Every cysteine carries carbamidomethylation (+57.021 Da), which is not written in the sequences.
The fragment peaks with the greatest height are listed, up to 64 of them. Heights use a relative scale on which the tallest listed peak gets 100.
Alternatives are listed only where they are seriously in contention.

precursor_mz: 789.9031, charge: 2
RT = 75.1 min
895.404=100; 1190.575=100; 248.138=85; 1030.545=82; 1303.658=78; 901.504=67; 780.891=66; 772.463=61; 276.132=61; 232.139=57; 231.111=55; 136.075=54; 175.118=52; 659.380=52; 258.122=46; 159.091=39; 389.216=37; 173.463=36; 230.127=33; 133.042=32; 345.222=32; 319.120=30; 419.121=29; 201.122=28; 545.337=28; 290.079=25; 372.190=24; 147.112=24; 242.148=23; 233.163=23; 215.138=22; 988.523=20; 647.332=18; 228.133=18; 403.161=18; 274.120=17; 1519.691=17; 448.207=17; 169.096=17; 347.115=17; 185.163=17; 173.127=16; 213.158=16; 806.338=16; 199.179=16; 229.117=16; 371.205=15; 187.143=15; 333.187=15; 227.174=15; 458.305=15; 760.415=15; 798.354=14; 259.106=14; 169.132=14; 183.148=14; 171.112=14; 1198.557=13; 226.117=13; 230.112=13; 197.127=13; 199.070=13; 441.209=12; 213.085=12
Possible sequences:
1. QFLCEELNSLLGR | 99%
PTMs: only the fixed ones | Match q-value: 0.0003 | Residues the ladder does not order: Q1-F2
Marked peaks:
ion	m/z
y10	1190.575
a2	248.138
y9	1030.545
y11	1303.658
y8	901.504
precursor-H2O(2+)	780.891
y7	772.463
b2	276.132
y2	232.139
y1	175.118
y6	659.380
b2-H2O	258.122
b3	389.216
immonium C(cam)	133.042
y3	345.222
int CEE	419.121
int SL	201.122
y5	545.337
int CE	290.079
b3-NH3	372.190
int LN	228.133
int LCE	403.161
int LC	274.120
int SL-CO	173.127
int LL-CO	199.179
b3-H2O	371.205
int LL	227.174
y4	458.305
b2-NH3	259.106
int LG	171.112

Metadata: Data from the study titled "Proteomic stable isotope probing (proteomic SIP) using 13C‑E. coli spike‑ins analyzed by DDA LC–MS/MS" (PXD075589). Sample details: organism: mouse gut microbiome with Escherichia coli spike-in; material: feces peptides spiked with E. coli peptides; treatment: 13C-labeled E. coli peptide spike-in; dose: 50 atom% 13C. Digestion of the proteins employed trypsin. Peptides were fragmented with HCD and the spectra were recorded on Orbitrap Fusion.